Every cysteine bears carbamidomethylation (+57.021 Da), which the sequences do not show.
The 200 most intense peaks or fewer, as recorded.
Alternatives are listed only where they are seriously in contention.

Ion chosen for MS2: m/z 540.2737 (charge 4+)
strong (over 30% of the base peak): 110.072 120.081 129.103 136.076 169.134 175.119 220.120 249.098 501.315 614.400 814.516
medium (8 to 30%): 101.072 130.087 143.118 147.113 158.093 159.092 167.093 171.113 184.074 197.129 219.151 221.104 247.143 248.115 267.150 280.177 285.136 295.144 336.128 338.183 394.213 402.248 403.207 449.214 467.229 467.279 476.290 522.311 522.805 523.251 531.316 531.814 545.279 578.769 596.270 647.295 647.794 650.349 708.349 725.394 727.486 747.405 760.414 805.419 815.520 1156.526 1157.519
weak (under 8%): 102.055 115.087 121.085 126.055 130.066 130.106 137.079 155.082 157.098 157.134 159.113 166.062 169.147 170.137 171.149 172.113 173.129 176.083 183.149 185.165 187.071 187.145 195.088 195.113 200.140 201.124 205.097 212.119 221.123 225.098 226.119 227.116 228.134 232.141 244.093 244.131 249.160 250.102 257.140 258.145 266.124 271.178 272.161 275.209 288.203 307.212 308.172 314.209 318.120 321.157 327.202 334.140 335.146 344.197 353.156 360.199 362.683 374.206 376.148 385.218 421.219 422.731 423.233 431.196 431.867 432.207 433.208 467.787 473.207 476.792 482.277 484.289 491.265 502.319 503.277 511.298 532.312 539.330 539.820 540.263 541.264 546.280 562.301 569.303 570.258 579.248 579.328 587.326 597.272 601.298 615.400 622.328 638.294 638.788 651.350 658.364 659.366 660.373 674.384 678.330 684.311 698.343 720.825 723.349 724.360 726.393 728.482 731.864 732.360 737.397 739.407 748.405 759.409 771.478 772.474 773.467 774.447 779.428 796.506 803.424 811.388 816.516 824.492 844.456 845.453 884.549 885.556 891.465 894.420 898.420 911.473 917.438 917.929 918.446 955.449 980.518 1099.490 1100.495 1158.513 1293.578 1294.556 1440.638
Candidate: KPVFFVFHGGSGSSKEEYR
P(correct): 90%
Other candidates: none
Formula: C100H144N26O28
Theoretical neutral mass: 2157.0643 Da
Mass error: +0.6 ppm
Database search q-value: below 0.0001
Protein: Fructose-bisphosphate aldolase (fba, P53444)
Precursor neutral mass: 2157.066 Da
Stretches of unproven order: K1-V3, F4-V6, G10-S11
Matched peaks:
102.055 imm E
110.072 imm H
120.081 imm F
121.085 imm F iso1
136.076 imm Y
137.079 imm Y iso1
158.093 y_1-NH3
175.119 y_1
228.134 b_4-NH3++
307.212 b_3-H2O
321.157 y_2-NH3
338.183 y_2
344.197 internal PVF
362.683 y_5++
394.213 internal VFF
431.867 y_12+++
432.207 internal SSKE
449.214 y_3-H2O
467.229 y_3
491.265 internal PVFF
570.258 y_11-NH3++
578.769 y_11++
579.248 y_4-NH3
596.270 y_4
597.272 y_4 iso1
622.328 b_12-NH3++
638.294 y_12-H2O++
647.295 y_12++
647.794 y_12++ iso1
720.825 y_13++
811.388 y_6
898.420 y_7
917.438 y_16++
955.449 y_8
1099.490 y_10
1100.495 y_10 iso1
1156.526 y_11
1293.578 y_12
1440.638 y_13

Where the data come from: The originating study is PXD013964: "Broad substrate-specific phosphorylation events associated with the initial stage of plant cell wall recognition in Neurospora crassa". The sample was taken from Neurospora crassa. Sample conditions: strain: FGSC 2489; genotype: wild type; medium: Vogel's salts, pre-grown on 2% sucrose; treatment: D-galacturonic acid + L-rhamnose; dose: 1 mM each; time: 2 minute. Digestion enzyme: trypsin. The spectra were recorded on Q Exactive.